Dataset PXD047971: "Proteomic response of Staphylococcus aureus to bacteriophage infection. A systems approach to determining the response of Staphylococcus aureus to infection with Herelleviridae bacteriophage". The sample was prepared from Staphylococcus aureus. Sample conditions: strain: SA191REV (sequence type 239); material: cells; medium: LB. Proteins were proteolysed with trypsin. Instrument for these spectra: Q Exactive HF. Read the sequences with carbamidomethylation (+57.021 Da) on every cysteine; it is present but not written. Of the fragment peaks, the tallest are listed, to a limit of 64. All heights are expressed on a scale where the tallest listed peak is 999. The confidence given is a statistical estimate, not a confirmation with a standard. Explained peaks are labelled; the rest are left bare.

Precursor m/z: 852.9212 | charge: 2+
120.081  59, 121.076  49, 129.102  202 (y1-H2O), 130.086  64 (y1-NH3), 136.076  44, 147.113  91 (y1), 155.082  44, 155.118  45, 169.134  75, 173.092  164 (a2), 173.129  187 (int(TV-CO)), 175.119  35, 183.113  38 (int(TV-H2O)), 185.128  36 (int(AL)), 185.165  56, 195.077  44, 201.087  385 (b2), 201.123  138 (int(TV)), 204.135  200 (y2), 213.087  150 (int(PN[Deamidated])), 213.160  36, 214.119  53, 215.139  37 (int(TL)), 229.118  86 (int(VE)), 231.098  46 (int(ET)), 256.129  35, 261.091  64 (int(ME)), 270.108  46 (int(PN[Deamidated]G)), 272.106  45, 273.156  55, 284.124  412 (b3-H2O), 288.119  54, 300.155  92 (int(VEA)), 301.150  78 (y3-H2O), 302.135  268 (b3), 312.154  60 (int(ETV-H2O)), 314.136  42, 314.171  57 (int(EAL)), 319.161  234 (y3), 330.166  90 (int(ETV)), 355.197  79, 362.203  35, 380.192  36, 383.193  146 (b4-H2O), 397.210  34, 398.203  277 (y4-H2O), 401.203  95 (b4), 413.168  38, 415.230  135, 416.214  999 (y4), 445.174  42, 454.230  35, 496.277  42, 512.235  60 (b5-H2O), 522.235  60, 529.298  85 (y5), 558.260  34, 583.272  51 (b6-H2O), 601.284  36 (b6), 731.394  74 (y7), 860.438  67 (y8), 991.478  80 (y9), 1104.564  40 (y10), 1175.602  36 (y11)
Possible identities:
* AETVEALMETTLPN[Deamidated]GK - 99%
Precursor mass error: -0.5 ppm | Neutral mass: 1703.828 Da